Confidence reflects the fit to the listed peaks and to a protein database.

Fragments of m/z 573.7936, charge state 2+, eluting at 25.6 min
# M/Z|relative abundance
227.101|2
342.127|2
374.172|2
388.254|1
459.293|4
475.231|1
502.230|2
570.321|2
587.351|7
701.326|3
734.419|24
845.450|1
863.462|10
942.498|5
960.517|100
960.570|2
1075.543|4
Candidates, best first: {"ADPEFQAQLK": 0.99}
Elemental formula: C51H79N13O17; Monoisotopic mass: 1145.5717 Da; Intensity explained: 99%; Cleavages seen: 7 of 9; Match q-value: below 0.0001; Protein: Tryptophan synthase beta chain (trpB, P12290); Residues: 48-57; Protein's organism: Caulobacter vibrioides; Observed mass: 1145.573 Da; Order not fixed by the main ion series: Q8-K10
Ion assignments:
y8 960.517
y6 734.419
y7 863.462
y5 587.351
y8-H2O 942.498
y4 459.293
y9 1075.543
internal-PEFQAQ 701.326
internal-PEFQ 502.230
internal-PE 227.101
internal-PEF 374.172
y5-NH3 570.321
internal-DPE 342.127
y7-H2O 845.450
y3 388.254
internal-FQAQ 475.231

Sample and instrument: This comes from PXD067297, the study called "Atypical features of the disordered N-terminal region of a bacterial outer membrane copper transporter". Sample organism: Caulobacter vibrioides NA1000. Conditions of this sample: strain: NA1000; medium: PYE. The sample was digested using trypsin. These spectra were measured on timsTOF Pro.